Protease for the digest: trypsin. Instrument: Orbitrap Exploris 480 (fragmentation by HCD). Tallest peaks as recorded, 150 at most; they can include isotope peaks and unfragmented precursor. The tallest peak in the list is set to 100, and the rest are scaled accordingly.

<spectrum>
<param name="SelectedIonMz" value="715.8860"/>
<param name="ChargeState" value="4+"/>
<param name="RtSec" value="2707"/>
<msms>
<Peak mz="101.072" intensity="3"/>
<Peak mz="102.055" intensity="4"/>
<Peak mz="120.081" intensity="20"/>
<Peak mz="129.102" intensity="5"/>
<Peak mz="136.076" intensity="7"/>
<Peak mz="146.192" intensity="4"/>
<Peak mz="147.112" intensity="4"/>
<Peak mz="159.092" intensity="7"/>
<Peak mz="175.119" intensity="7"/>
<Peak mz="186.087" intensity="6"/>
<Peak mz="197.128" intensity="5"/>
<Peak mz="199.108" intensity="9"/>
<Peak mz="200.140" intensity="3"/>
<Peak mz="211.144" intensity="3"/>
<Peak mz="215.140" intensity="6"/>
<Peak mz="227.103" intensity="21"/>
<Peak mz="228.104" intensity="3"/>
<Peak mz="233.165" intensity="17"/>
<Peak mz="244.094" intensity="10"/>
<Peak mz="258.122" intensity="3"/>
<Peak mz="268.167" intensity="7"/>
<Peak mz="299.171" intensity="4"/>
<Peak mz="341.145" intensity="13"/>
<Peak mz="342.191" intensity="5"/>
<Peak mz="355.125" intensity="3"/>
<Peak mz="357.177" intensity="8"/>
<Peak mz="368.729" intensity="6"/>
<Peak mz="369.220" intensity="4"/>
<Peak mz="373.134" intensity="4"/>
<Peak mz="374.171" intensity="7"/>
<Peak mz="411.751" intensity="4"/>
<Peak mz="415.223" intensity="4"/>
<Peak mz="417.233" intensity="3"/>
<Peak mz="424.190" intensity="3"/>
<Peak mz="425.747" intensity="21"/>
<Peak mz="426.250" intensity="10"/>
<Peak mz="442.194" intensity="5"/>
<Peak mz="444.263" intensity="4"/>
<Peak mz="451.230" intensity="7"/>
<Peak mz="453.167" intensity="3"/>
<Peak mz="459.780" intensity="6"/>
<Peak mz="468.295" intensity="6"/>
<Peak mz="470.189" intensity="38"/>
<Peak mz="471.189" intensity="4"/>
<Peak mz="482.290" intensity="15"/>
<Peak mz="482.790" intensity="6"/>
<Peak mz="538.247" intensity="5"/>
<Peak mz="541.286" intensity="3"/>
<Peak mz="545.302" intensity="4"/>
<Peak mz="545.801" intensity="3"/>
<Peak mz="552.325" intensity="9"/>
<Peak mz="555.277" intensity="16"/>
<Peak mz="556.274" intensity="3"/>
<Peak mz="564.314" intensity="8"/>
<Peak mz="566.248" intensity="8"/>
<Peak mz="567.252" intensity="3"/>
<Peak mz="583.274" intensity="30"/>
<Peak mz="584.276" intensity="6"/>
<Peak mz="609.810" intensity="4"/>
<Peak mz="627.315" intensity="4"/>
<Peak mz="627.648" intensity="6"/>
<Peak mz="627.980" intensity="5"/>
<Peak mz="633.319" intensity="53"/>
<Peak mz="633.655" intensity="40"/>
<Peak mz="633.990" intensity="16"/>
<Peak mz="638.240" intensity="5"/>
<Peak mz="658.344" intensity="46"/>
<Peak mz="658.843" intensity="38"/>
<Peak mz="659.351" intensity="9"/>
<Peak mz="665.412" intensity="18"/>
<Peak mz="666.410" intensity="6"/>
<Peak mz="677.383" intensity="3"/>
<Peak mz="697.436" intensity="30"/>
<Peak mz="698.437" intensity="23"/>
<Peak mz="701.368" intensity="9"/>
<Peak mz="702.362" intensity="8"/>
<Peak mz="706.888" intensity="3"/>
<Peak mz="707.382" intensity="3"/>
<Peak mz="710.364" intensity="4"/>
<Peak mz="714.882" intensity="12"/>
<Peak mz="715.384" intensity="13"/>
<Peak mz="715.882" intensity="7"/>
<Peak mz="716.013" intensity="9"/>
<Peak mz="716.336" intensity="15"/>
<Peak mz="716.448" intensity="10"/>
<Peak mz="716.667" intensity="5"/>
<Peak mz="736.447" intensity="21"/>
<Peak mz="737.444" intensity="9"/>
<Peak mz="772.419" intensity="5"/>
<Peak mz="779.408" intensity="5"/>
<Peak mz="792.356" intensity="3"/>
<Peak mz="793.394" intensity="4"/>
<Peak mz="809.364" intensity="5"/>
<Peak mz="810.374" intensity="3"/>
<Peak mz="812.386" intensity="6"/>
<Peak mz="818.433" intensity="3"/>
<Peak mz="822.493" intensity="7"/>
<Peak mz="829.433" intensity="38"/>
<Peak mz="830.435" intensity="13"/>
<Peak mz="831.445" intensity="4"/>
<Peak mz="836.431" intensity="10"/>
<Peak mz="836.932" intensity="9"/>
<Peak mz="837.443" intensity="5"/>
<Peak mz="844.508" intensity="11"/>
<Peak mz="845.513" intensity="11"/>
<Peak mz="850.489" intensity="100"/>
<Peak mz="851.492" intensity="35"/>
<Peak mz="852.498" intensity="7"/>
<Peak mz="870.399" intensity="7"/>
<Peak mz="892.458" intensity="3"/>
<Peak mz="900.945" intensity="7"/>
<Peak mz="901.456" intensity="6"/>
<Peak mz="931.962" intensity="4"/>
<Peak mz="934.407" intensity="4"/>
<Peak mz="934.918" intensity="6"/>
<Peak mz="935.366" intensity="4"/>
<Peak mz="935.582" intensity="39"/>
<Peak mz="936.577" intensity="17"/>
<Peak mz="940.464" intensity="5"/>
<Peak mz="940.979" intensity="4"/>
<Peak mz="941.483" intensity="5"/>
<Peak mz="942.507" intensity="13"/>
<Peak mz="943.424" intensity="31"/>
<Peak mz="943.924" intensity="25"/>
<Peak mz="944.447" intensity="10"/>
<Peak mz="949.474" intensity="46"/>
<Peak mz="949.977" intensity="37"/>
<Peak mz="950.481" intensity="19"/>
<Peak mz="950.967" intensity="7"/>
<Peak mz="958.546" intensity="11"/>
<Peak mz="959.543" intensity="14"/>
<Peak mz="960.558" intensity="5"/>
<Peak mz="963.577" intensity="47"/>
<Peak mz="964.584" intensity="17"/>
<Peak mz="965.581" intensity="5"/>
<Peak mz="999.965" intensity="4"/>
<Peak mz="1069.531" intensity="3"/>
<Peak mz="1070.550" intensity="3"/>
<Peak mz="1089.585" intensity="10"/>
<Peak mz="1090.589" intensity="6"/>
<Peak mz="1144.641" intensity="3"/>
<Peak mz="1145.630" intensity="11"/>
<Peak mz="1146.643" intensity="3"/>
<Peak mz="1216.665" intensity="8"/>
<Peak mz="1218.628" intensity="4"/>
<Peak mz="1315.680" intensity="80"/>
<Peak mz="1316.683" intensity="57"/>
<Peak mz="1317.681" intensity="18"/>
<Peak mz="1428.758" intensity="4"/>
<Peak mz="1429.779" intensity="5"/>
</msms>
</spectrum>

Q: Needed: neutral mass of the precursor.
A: Multiplying (m/z − 1.00728) by 4 gives a neutral mass of 2859.515 Da.

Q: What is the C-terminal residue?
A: The residue is arginine (R).

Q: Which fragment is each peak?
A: y1 = 175.12; y3 = 451.23; y4 = 564.31; y5 = 701.37; y6 = 772.42; y7 = 829.43; y7(2+) = 415.22; y8 = 942.51; y9 = 1089.59; y9(2+) = 545.30; y10 = 1218.63; y10(2+) = 609.81; y11 = 1315.68; y11(2+) = 658.34; y12 = 1428.76; y13(2+) = 779.41; y14(2+) = 836.43; y15(2+) = 900.95; y16(2+) = 949.47; y16(3+) = 633.32; b2 = 186.09; b3 = 342.19; b5 = 552.33; b6 = 665.41; b7 = 736.45; b7(2+) = 368.73; b8 = 850.49; b8(2+) = 425.75; b9 = 963.58; b9(2+) = 482.29; y16-18(2+) = 940.46; b8-17(2+) = 417.23; a8 = 822.49; a9 = 935.58; p(4+) = 715.88; int(PE-28) = 199.11; int(PL) = 211.14; int(PE) = 227.10; int(EN) = 244.09; int(IAN) = 299.17; int(PEN) = 341.15; int(ENE-18) = 355.13; int(NEL) = 357.18; int(ENE) = 373.13; int(PEF) = 374.17; int(PENE) = 470.19; int(PENEL) = 583.27; immonium E = 102.06; immonium F = 120.08; int(PE) 13C = 228.10; b8(2+) 13C = 426.25; int(PENE) 13C = 471.19; b9(2+) 13C = 482.79; y9(2+) 13C = 545.80; int(PENEL) 13C = 584.28; y16(3+) 13C = 633.66; y16(3+) 13C2 = 633.99; y11(2+) 13C = 658.84; b6 13C = 666.41; b7 13C = 737.44; y7 13C = 830.44; y7 13C2 = 831.45; y14(2+) 13C = 836.93; b8 13C = 851.49; b8 13C2 = 852.50; a9 13C = 936.58; y16(2+) 13C = 949.98; y16(2+) 13C2 = 950.48; b9 13C = 964.58; b9 13C2 = 965.58; y9 13C = 1090.59; y11 13C = 1316.68; y11 13C2 = 1317.68

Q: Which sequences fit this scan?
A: ANRPLIANIPENELPEFIGAHLFER
ID confidence: 0.99

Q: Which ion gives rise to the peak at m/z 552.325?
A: The peak at m/z 552.325 is b5: the first 5 residues (ANRPL), charge 1+.

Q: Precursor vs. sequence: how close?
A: The calculated value is m/z 715.8831, and the resulting error is +4.1 ppm.

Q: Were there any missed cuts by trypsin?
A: No missed sites.